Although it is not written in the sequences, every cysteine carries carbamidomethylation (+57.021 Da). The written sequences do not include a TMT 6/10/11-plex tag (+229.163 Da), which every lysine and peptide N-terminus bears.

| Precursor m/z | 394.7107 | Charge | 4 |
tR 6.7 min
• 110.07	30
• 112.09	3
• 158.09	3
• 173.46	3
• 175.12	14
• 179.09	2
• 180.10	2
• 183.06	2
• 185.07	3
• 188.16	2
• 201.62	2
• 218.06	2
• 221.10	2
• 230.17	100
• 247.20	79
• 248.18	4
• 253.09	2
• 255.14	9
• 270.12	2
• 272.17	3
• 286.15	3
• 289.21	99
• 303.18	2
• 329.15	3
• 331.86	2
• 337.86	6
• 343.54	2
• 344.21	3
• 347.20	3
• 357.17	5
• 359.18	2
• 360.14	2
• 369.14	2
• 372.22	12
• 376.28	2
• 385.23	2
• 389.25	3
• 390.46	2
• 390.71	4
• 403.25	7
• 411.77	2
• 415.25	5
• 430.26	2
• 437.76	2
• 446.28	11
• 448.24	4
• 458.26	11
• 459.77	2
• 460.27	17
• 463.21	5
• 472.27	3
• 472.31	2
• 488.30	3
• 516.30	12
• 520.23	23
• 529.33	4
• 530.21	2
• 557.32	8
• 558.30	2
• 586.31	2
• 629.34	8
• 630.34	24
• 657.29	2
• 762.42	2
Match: W[Dioxidation]KNHGCQR
Reliability: 0.90
Monoisotopic mass: 1574.8142 Da; Error: -0.3 ppm; Matched intensity: 38%; Bonds covered: 7 of 7; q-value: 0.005; From protein: Protein-glutamine gamma-glutamyltransferase 2 (TGM2, P21980); Protein's organism: Homo sapiens; Observed mass: 1574.814 Da
Fragment ions:
immonium H: 110.07
immonium R-NH3: 112.09
y1-NH3+: 158.09
y1+: 175.12
intact tag: 230.17
y2-NH3+: 286.15
y2+: 303.18
y5++: 329.15
prec-NH3++++: 390.46
prec-NH3++++ 13C: 390.71
b2++: 403.25
b1+: 448.24
b3++: 460.27
y3+: 463.21
y4+: 520.23
y5+: 657.29

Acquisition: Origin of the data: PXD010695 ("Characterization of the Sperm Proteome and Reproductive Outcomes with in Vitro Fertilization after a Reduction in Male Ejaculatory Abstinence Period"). Sample: Homo sapiens. Enzyme used for proteolysis: trypsin. Mass spectrometer: Orbitrap Fusion. Fragmentation method: HCD.